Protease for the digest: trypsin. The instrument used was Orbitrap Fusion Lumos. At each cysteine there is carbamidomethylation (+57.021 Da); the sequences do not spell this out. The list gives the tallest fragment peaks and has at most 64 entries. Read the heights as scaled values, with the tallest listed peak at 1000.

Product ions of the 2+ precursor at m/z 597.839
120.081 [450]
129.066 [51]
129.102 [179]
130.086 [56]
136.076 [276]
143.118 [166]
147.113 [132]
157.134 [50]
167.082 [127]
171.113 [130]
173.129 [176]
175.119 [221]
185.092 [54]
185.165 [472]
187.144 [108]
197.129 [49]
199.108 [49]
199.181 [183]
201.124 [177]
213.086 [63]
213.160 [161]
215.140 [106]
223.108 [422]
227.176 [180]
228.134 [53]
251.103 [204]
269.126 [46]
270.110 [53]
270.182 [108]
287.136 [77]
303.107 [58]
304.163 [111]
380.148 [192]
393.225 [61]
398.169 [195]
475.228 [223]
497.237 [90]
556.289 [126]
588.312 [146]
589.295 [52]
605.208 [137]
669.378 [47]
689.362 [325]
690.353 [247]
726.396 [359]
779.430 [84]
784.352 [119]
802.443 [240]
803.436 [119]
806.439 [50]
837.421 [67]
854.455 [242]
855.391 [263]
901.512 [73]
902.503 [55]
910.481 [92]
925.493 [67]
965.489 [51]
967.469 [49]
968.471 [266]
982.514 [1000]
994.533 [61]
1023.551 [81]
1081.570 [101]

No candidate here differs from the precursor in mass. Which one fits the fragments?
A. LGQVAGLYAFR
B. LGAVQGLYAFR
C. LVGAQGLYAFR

C

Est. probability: 0.99
Annotated peaks: 175.119 is y1, 393.225 is y3, 556.289 is y4, 669.378 is y5, 726.396 is y6, 854.455 is y7, 925.493 is y8, 982.514 is y9, 1081.570 is y10, 213.160 is b2, 270.182 is b3, 802.443 is b8, 837.421 is y7-NH3, 965.489 is y9-NH3, 185.165 is a2, 129.066 is int. GA, 143.118 is int. GL-CO, 171.113 is int. GL, 228.134 is int. VGA, 120.081 is imm F, 136.076 is imm Y